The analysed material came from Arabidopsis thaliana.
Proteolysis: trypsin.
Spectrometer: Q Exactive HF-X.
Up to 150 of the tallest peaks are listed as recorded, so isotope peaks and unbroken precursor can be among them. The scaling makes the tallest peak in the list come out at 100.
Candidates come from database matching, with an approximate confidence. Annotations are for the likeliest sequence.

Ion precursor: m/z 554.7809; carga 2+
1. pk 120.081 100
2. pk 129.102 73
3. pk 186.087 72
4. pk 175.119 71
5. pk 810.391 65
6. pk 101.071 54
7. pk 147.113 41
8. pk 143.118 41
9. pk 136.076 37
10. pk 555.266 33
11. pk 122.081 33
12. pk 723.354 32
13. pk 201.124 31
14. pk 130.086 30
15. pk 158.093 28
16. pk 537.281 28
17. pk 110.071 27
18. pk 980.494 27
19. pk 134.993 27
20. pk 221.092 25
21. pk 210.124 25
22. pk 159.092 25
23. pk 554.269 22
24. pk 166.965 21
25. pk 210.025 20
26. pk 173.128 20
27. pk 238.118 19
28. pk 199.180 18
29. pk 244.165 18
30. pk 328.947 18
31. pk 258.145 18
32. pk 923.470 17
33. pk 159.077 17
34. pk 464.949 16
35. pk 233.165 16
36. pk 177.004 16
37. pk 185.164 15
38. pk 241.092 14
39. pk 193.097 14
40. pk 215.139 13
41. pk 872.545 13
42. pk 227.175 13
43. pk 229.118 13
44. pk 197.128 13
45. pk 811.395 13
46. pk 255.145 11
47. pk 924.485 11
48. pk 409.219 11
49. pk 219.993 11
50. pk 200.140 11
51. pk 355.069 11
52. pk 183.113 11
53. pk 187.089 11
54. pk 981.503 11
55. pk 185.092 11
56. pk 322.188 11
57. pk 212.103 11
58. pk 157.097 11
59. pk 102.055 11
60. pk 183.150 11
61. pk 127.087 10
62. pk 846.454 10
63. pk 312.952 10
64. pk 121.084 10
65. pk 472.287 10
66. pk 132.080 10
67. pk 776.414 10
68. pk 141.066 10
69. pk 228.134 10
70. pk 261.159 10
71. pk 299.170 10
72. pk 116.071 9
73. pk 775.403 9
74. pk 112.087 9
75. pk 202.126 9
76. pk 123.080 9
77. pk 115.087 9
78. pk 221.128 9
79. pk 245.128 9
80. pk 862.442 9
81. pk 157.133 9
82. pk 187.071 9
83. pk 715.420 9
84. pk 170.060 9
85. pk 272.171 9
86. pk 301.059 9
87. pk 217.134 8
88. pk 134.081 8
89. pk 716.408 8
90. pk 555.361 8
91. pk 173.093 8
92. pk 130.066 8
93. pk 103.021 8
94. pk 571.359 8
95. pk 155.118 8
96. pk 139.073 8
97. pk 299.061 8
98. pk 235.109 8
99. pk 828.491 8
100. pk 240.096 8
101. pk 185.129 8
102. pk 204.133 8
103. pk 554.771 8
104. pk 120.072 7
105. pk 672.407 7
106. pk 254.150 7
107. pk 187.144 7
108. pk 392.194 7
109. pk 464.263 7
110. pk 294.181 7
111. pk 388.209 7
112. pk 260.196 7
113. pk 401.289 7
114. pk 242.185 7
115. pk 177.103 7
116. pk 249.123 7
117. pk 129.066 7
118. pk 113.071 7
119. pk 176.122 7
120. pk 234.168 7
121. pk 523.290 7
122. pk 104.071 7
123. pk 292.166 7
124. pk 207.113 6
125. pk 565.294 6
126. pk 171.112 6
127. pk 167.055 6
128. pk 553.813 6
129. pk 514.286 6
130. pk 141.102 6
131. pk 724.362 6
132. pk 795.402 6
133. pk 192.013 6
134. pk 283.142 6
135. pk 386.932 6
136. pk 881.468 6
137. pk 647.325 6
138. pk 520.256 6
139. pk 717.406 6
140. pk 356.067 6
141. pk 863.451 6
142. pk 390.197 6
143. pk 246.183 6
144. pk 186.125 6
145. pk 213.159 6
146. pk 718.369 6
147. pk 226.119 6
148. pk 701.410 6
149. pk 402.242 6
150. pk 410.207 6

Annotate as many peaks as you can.
immonium F (120.081); b(2) (186.087); y(1) (175.119); y(6) (810.391); a(1) (101.071); y(5) (723.354); a(2) (158.093); y(4) (537.281); y(8) (980.494); immonium W (159.092); int. GLS (258.145); y(7) (923.470); y(6) isotope (811.395); y(3) (409.219); b(2) isotope (187.089); y(8) isotope (981.503); y(2) (322.188); immonium F isotope (121.084); b(3) (299.170); immonium R-NH3 (112.087); y(3)-NH3 (392.194); b(1) (129.066); y(1) isotope (176.122); y(5) isotope (724.362); y(4)-NH3 (520.256)

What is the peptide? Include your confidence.
[Carbamidomethyl]-AGLSWQSFR
Est. probability: 0.85

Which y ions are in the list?
y1, y2, y3, y4, y5, y6, y7 and y8.

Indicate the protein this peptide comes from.
Large ribosomal subunit protein uL2mz, N-terminal part (RPL2-N, P93311), residues 241 to 249; it is shared, with other genes numbering 5.

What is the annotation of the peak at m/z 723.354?
Peak at m/z 723.354, assigned y(5): the last 5 residues (WQSFR), charge 1+.